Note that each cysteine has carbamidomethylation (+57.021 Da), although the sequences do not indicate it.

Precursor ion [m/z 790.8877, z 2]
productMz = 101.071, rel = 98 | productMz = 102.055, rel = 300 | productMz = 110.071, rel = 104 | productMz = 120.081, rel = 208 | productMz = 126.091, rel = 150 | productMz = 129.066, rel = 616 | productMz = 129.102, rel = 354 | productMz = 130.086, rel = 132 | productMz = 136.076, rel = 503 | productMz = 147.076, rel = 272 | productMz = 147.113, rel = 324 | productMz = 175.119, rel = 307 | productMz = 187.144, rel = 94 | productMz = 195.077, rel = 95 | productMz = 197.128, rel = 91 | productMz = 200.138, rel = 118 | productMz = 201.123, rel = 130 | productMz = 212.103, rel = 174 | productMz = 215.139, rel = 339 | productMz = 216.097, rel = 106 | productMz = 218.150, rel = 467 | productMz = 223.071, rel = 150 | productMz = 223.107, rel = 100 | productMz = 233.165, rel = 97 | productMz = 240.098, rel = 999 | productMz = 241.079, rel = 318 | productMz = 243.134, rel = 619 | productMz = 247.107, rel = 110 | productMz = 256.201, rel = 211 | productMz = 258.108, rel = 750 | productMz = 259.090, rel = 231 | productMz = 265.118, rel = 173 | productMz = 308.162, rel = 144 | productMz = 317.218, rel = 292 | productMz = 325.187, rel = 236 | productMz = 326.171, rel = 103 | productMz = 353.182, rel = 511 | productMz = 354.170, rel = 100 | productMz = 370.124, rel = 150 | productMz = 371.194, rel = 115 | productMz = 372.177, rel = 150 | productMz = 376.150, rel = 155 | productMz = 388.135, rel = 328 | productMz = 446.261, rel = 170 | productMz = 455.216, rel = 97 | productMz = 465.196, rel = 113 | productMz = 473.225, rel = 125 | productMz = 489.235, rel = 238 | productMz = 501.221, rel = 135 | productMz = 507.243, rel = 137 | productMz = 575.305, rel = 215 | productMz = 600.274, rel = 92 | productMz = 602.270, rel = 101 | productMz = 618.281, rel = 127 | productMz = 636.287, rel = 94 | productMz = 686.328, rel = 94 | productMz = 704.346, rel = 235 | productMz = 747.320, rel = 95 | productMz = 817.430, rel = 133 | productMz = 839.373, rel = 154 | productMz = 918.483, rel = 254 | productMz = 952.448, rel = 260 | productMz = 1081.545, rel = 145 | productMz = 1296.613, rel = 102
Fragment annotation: 147.113 = y1, 218.150 = y2, 317.218 = y3, 446.261 = y4, 575.305 = y5, 704.346 = y6, 817.430 = y7, 918.483 = y8, 1081.545 = y9, 258.108 = b2, 371.194 = b3, 129.102 = y1-H2O, 130.086 = y1-NH3, 200.138 = y2-H2O, 201.123 = y2-NH3, 240.098 = b2-H2O, 241.079 = b2-NH3, 353.182 = b3-H2O, 354.170 = b3-NH3, 747.320 = b6-NH3, 102.055 = a1, 187.144 = internal-TI-CO, 197.128 = internal-TI-H2O, 215.139 = internal-TI, 243.134 = internal-LE, 247.107 = internal-YT-H2O, 259.090 = internal-EE, 265.118 = internal-YT, 370.124 = internal-EEE-H2O, 372.177 = internal-IEE, 388.135 = internal-EEE, 473.225 = internal-TIEE, 501.221 = internal-IEEE, 507.243 = internal-LEYT, 101.071 = imm. Q, 136.076 = imm. Y
Peptide call: EQLEYTIEEEVAK - almost certain, 99%
PTMs: none
Monoisotopic mass: 1579.7617 Da
Error: -0.6 ppm
Explained intensity: 67%
Precursor neutral mass: 1579.761 Da

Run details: Fragmented by HCD. The peptides are synthetic standards.